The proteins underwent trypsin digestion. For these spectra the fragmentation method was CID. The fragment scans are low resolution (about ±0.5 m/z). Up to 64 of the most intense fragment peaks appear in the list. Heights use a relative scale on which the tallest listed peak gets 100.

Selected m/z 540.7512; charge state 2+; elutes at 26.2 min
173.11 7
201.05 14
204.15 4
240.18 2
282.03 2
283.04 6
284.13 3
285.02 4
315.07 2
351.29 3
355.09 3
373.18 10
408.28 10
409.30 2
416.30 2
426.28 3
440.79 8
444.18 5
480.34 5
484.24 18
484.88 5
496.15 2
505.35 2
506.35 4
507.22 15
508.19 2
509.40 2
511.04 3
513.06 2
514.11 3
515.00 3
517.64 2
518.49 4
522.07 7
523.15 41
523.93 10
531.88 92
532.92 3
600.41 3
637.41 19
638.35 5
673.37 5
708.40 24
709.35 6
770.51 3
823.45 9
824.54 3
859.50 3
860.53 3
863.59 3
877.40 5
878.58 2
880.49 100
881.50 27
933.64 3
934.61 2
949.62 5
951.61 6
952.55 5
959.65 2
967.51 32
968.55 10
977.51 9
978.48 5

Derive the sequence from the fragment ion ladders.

The precursor appears at m/z 540.7512 with charge 2+; its neutral mass is 1079.488 Da.

y ions read from the C-terminal end; the starting point is water plus a proton (19.018):
y2 204.15: +185.13 = a gap, perhaps A + N, or G + K/Q
y3 351.29: +147.14 = F
y4 408.28: +56.99 = G
y5 523.15: +114.87 = D
y6 637.41: +114.26 = N
y7 708.40: +70.99 = A
y8 823.45: +115.05 = D
y9 880.49: +57.04 = G
y10 967.51: +87.02 = S
Spacing between the final y ion and MH+: 112.99 = L/I

b-ion series, N-terminus onward, starting at 1.007 (a proton):
b2 201.05: +200.04 = a gap, perhaps A + E, or C + P, or L/I + S, or T + V
b4 373.18: +172.13 = a gap, perhaps A + T, or D + G
b5 444.18: +71.00 = A
b7 673.37: +229.19 = a gap, perhaps D + N, or K/Q + T
b9 877.40: +204.03 = a gap, perhaps C + T, or F + G, or G + M(+15.99)
From: last b ion; to: whole peptide (MH+ - H2O); difference: 185.08 = a gap, perhaps A + N, or G + K/Q

Reading, N- to C-terminus: LSGDANDGF{185.13} (unresolved stretches are given as masses). Any L could be I.

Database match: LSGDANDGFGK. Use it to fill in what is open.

The gap of 185.13 is GK, calculated 185.116.
Whole peptide: calculated 1079.488 Da, measured 1079.488.

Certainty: 99%
Peak assignments: 204.15 y2, 351.29 y3, 408.28 y4, 523.15 y5, 637.41 y6, 708.40 y7, 823.45 y8, 880.49 y9, 440.79 y9²⁺, 967.51 y10, 484.24 y10²⁺, 201.05 b2, 373.18 b4, 444.18 b5, 673.37 b7, 877.40 b9, 505.35 y5-H2O, 506.35 y5-NH3, 240.18 b3-H2O, 426.28 b5-H2O, 859.50 b9-H2O, 173.11 a2, 416.30 a5, 531.88 precursor-H2O²⁺, 409.30 y4+i, 638.35 y6+i, 709.35 y7+i, 824.54 y8+i, 878.58 b9+i, 881.50 y9+i, 968.55 y10+i